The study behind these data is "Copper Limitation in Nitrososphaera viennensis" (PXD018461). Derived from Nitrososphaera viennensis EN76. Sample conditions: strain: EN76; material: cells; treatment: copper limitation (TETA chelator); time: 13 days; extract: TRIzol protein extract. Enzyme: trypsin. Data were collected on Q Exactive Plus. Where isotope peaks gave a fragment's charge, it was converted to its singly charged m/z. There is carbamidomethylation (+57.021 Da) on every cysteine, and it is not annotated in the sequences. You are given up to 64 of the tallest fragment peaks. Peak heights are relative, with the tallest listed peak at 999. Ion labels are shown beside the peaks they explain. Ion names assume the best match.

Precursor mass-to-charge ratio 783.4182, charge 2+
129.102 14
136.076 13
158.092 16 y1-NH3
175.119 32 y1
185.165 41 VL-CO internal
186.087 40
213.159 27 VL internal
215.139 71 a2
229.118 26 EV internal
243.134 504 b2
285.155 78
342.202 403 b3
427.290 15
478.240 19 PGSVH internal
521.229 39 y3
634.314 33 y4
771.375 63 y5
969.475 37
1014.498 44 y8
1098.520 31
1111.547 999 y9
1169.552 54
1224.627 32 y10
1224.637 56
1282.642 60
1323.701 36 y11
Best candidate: IEVLPGSVHLWCR (0.99)
PTMs: only the fixed ones; Error: +2.2 ppm; Explained intensity: 86%; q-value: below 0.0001; Protein match: Uncharacterized protein (NVIE_027770, A0A060HKL0); Position in protein: 129-141; Protein's organism: Nitrososphaera viennensis; Observed mass: 1564.822 Da